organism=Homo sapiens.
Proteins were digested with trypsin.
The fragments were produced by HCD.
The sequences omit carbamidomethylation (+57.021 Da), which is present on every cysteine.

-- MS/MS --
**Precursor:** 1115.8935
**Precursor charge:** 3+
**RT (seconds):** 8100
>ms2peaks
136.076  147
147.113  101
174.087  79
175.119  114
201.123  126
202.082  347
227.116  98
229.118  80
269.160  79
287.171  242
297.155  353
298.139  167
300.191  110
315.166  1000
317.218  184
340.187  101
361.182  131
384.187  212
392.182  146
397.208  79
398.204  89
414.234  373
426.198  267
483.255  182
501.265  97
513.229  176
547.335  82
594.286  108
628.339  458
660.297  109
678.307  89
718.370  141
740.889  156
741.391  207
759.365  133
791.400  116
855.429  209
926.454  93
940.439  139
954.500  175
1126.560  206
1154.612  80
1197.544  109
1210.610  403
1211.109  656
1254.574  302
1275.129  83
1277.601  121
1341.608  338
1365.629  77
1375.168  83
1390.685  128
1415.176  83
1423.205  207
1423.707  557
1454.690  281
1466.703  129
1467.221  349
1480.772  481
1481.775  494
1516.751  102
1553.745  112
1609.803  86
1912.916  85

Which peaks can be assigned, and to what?
147.113 -> y(1) | 317.218 -> y(3) | 718.370 -> y(7) | 855.429 -> y(8) | 954.500 -> y(9) | 1154.612 -> y(11) | 628.339 -> y(12)++ | 1480.772 -> y(14) | 740.889 -> y(14)++ | 1609.803 -> y(15) | 1126.560 -> y(21)++ | 1210.610 -> y(23)++ | 1275.129 -> y(24)++ | 1423.205 -> y(27)++ | 1466.703 -> y(28)++ | 202.082 -> b(2) | 315.166 -> b(3) | 414.234 -> b(4) | 501.265 -> b(5) | 926.454 -> b(9) | 300.191 -> y(3)-NH3 | 297.155 -> b(3)-H2O | 298.139 -> b(3)-NH3 | 397.208 -> b(4)-NH3 | 483.255 -> b(5)-H2O | 1516.751 -> b(15)-H2O | 174.087 -> a(2) | 287.171 -> a(3) | 201.123 -> internal SL | 340.187 -> internal PLQ(+0.98) | 384.187 -> internal SPAQ | 426.198 -> internal PAQE | 594.286 -> internal PAQEPA | 741.391 -> y(14)++ 13C | 1211.109 -> y(23)++ 13C | 1423.707 -> y(27)++ 13C | 1481.775 -> y(14) 13C

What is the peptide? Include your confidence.
NSLVSPAQEPAPLQ(+0.98)TAMEPQTTVVHNATDGIK (prob. 0.90)

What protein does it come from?
Calcium/calmodulin-dependent protein kinase type II subunit gamma (CAMK2G, Q13555), residues 348 to 379.

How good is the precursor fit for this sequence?
Calculated m/z 1115.8926 implies an error of +0.8 ppm.

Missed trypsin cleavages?
No, none.

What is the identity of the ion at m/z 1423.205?
At m/z 1423.205 the ion is y(27)++, which denotes the last 27 residues (PAQEPAPLQTAMEPQTTVVHNATDGIK), charge 2+.